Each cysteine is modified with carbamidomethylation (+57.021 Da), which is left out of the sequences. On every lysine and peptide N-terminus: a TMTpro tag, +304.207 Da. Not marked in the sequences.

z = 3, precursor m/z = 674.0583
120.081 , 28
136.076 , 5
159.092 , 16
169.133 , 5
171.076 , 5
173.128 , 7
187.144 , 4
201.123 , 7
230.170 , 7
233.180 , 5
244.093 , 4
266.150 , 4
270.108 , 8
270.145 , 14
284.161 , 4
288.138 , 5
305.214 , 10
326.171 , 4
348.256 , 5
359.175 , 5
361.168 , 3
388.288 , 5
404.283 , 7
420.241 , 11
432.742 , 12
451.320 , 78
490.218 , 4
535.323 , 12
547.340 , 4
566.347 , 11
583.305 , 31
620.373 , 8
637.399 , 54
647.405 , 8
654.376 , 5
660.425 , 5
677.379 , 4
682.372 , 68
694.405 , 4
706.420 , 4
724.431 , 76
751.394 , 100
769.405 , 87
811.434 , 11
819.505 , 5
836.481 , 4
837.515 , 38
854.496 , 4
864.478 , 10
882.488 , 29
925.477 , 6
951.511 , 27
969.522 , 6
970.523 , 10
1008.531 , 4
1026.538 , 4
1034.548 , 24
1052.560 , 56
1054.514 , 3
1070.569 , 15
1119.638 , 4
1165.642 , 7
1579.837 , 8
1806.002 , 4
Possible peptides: {"DYVSLSTILSWK": "99%"}
Chemical formula: C82[13C]14H152N16[15N]4O26
Theoretical neutral mass: 2019.1538 Da
Explained intensity: 74%
Backbone bonds with an ion: 11 of 11
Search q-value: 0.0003
Neutral mass: 2019.153 Da
Peak identities:
mz,ion
136.076,immonium Y
159.092,immonium W
173.128,int(SL-CO)
201.123,int(SL)
305.214,tag ion
420.241,b1
451.320,y1
583.305,b2
620.373,y2-NH3
637.399,y2
654.376,a3
682.372,b3
706.420,y3-H2O
724.431,y3
751.394,b4-H2O
769.405,b4
819.505,y4-H2O
837.515,y4
854.496,a5
864.478,b5-H2O
882.488,b5
951.511,b6-H2O
969.522,b6
1052.560,b7-H2O
1070.569,b7
1165.642,b8-H2O

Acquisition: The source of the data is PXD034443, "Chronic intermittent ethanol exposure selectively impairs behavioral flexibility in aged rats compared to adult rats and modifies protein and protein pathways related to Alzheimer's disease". The sample under study is from Rattus norvegicus. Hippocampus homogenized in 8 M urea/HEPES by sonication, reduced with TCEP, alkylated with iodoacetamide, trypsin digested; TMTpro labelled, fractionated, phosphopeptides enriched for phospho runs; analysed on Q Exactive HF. Sample conditions: material: hippocampus; time: aged (70 weeks old at start); tmt mix: ethanol gavage and water gavage rats; fraction: 20. Proteolysis: trypsin. The instrument in this experiment was Q Exactive HF.